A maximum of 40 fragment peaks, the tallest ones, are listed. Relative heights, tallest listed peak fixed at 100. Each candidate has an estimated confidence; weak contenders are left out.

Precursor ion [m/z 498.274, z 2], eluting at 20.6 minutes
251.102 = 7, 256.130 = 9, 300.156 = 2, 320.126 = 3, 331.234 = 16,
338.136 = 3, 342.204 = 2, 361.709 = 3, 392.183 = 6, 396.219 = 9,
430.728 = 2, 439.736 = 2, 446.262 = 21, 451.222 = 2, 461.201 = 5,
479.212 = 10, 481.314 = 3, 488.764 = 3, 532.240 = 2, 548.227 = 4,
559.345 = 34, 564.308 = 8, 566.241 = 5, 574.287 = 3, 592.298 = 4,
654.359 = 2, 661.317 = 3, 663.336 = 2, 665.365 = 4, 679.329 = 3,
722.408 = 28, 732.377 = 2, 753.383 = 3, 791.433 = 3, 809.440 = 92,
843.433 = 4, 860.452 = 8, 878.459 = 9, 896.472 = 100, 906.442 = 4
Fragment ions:
ion	m/z
int. SY	251.102
b3-H2O	256.130
int. DLA	300.156
int. SSY-H2O	320.126
y3	331.234
int. SSY	338.136
int. IDL	342.204
y6 2+	361.709
int. YID	392.183
y7-H2O 2+	396.219
y8-H2O 2+	439.736
y4	446.262
int. SSYI	451.222
int. SYID	479.212
y5	559.345
y6	722.408
y7-H2O	791.433
y7	809.440
y8-H2O	878.459
y8	896.472
Candidate sequences:
* VSSYIDLAK, very high, 99%
Molecular formula: C45H74N10O15
Theoretical neutral mass: 994.5335 Da
Matched intensity: 83%
Bonds covered: 6 of 8
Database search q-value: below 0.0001
Source protein: L-glutamate gamma-semialdehyde dehydrogenase (pruA, Q1CZZ5)
Protein positions: 380-388
Protein's organism: Myxococcus xanthus
Measured neutral mass: 994.533 Da
Stretches of unproven order: L7-K9

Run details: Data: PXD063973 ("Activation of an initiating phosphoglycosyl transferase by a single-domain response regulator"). Taxonomy: Myxococcus xanthus DK 1622. Sample conditions: strain: DK1622 background; material: cells. The digest was prepared with trypsin. Mass spectrometer: Orbitrap Exploris 480. Fragmentation method: HCD.